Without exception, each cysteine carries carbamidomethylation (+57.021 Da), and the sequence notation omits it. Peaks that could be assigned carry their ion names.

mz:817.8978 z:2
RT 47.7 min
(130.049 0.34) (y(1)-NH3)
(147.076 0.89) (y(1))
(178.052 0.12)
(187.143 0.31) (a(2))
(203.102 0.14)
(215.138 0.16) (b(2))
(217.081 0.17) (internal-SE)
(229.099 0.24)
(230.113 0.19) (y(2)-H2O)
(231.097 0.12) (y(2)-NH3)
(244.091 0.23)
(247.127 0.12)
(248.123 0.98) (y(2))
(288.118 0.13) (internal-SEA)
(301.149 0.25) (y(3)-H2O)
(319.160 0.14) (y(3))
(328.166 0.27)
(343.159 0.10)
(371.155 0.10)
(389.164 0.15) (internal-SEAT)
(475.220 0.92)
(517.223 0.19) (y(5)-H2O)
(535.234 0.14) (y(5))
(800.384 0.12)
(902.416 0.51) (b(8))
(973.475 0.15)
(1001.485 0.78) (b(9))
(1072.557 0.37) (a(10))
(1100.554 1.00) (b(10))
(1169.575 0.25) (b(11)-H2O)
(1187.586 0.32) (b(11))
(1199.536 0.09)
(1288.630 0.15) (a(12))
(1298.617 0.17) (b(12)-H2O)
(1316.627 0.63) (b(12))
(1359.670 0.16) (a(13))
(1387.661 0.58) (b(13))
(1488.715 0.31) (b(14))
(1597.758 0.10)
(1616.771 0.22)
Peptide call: TIETRDGEVVSEATQ
Confidence: 0.99
Formula: C66H111N19O29; Mass error: +0.9 ppm; Intensity explained: 76%; Protein match: Desmin (Des, P31001); Measured neutral mass: 1633.781 Da

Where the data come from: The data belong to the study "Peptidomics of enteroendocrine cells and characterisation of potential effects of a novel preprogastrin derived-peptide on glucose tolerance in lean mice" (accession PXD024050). Derived from Mus musculus. The experiment did not involve protease digestion of the sample. Acquired on Q Exactive.